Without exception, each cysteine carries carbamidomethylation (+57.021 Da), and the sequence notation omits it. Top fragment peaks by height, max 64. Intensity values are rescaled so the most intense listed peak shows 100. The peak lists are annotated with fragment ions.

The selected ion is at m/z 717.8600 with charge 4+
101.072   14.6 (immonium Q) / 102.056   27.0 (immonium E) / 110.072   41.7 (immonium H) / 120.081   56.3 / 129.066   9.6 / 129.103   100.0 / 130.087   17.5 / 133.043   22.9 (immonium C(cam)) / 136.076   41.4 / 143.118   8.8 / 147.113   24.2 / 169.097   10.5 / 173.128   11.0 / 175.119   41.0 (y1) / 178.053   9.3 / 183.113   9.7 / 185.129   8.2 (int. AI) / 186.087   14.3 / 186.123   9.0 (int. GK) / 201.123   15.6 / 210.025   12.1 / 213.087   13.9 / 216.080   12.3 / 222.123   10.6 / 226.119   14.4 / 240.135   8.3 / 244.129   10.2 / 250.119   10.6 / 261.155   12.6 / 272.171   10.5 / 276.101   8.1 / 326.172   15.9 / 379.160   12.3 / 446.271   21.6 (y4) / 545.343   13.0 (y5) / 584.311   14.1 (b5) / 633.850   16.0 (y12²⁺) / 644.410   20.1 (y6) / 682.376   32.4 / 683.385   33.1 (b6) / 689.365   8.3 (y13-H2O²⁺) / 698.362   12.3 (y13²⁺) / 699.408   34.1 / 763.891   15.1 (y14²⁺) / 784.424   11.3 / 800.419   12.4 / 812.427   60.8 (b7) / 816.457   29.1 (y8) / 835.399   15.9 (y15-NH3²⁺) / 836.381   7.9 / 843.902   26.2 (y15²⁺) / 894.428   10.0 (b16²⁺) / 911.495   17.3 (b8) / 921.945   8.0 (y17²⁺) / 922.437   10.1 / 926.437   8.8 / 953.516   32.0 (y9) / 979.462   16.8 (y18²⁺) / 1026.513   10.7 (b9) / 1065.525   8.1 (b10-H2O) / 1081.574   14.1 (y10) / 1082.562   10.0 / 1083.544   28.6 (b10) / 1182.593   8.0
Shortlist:
1. AQDRIVEVN[+0.9840]GVCMEGKQHGDVVSAIR: 99%
Modified residues: deamidation on N9
Molecular formula: C118H198N38O41S2
Calculated mass: 2867.4018 Da
Precursor error: +3.2 ppm
Matched intensity: 49%
Bond coverage: 17 of 25
Protein: Na(+)/H(+) exchange regulatory cofactor NHE-RF1 (NHERF1, O14745)
Precursor neutral mass: 2867.411 Da
Order not shown by the fragments: A1-I5, G15-K16, G19-D20, S23-I25

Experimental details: The sample under study is from Homo sapiens. Conditions of this sample: material: peripheral blood mononuclear cells; treatment: inflammatory stimulation plus dexamethasone; extract: cytoplasmic proteins. Enzyme: trypsin. Precursors were fragmented using HCD.